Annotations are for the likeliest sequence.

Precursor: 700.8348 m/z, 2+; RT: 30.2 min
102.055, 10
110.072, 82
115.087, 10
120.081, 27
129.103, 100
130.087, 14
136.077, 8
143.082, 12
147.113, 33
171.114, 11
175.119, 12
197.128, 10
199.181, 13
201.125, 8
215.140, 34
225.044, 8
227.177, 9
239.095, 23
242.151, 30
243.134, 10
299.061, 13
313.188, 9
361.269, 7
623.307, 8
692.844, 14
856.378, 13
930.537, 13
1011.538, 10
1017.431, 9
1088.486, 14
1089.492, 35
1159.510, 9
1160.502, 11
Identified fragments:
y1 147.113
y8 1017.431
y9 1088.486
y10 1159.510
b2 143.082
b3 242.151
b4 313.188
b9 856.378
y1-H2O 129.103
y1-NH3 130.087
a2 115.087
internal-AV 171.114
H immonium 110.072
F immonium 120.081
Peptide call: AAVAASTFDNFHK plus a sodium ion in place of a proton (+21.982 Da), site not determined 90%
Source protein: Major vault protein beta (mvpB, P54659)
Precursor neutral mass: 1399.655 Da

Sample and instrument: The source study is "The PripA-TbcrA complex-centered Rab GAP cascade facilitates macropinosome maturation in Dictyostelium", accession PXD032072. The sample under study is from Dictyostelium discoideum. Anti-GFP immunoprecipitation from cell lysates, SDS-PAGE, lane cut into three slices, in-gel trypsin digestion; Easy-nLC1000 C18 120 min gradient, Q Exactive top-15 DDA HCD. The sample was digested using trypsin. Data were collected with HCD fragmentation on Q Exactive.